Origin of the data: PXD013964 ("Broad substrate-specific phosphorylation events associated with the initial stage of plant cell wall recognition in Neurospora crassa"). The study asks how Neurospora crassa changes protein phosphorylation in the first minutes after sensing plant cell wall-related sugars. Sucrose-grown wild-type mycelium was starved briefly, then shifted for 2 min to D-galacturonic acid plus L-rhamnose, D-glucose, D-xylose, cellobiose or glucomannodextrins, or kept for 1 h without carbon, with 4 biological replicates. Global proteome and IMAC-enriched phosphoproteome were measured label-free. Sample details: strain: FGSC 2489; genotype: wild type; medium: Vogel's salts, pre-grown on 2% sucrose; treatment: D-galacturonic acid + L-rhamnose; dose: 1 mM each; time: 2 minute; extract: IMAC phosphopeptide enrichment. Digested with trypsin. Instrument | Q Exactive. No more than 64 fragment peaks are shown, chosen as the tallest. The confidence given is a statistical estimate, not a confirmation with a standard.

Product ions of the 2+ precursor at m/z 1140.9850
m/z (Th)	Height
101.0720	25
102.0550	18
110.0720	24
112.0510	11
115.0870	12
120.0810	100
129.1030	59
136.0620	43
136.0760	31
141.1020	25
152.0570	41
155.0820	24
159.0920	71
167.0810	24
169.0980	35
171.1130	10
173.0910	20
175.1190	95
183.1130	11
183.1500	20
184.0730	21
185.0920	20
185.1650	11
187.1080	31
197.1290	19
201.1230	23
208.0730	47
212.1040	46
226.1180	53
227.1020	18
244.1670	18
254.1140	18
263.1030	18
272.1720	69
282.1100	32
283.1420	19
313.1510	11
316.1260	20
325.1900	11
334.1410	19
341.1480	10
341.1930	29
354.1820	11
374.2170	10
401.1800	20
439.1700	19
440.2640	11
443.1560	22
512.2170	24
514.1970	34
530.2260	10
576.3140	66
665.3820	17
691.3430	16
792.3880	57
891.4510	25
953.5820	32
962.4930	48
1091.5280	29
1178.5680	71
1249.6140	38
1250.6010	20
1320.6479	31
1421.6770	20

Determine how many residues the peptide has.
21 residues in total.

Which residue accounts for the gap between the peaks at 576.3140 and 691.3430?
Gap 115.0290: aspartate (D), residue mass 115.0269.

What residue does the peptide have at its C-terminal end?
R (arginine).

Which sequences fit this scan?
FDAPS[Phospho]DFTAASEAVTDTTAQR
Conf.: 95%
Close rivals: FDAPSDFT[Phospho]AASEAVTDTTAQR - 5%
Positional isomers that this scan does not fully resolve.

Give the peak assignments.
{"101.0720": "Imm-Q", "102.0550": "Imm-E", "120.0810": "Imm-F", "175.1190": "y1", "263.1030": "b2", "316.1260": "b3-H2O", "334.1410": "b3", "374.2170": "y3", "576.3140": "y5", "691.3430": "y6", "792.3880": "y7", "891.4510": "y8", "962.4930": "y9", "1091.5280": "y10", "1178.5680": "y11", "1249.6140": "y12", "1320.6479": "y13", "1421.6770": "y14"}

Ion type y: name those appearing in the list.
y1, y3, y5, y6, y7, y8, y9, y10, y11, y12, y13 and y14.